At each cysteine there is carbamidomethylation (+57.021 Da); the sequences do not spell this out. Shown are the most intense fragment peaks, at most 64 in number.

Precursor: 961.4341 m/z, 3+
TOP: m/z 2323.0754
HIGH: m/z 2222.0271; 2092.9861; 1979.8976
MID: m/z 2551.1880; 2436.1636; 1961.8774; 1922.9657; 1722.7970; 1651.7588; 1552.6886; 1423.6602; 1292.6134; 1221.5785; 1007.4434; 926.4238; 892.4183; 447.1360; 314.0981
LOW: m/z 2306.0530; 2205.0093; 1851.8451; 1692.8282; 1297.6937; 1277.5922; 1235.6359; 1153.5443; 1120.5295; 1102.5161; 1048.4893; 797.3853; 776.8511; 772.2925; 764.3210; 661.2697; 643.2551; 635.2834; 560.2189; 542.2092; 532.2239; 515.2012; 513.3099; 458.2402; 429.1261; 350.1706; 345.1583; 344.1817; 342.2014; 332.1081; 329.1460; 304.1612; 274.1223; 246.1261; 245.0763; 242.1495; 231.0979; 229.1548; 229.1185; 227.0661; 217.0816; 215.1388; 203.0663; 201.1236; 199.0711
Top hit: DSEDLTELQEAVEMATLDKEMAEER
How sure: 99%
Mods: none
Chemical formula: C117H192N30O50S2
Monoisotopic mass: 2881.2845 Da
Bond coverage: 20 of 24
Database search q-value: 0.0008
Organism: Nematostella vectensis
Precursor neutral mass: 2881.280 Da
Explained peaks: 2323.08 y20+ | 2092.99 y18+ | 2222.03 y19+ | 1979.90 y17+ | 447.14 b4+ | 1961.88 y17-H2O+ | 2436.16 y21+ | 2551.19 y22+ | 1722.80 y15+ | 1292.61 y11+ | 1651.76 y14+ | 1423.66 y12+ | 926.42 y16++ | 1221.58 y10+ | 314.10 b3-H2O+ | 892.42 y7+ | 1007.44 y8+ | 1552.69 y13+ | 2205.01 y19-NH3+ | 1120.53 y9+ | 332.11 b3+ | 203.07 b2+ | 304.16 y2+ | 245.08 int. ED | 772.29 b7-H2O+ | 429.13 b4-H2O+ | 2306.05 y20-NH3+ | 635.28 y5+ | 560.22 b5+ | 229.12 int. DL | 776.85 y13++ | 199.07 int. SE-H2O | 764.32 y6+ | 542.21 b5-H2O+ | 532.22 a5+ | 1851.85 y16+ | 643.26 b6-H2O+ | 201.12 int. DL-CO | 1102.52 y9-H2O+ | 217.08 int. SE | 329.15 int. QEA | 242.15 int. LQ | 344.18 int. LTE | 661.27 b6+ | 227.07 int. ED-H2O | 231.10 int. TE | 215.14 int. LT

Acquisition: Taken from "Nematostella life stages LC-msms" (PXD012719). Sample from Nematostella vectensis. The digest was prepared with trypsin. The data come from Q Exactive. Fragment peaks have been charge-reduced to 1+ wherever their charge could be determined.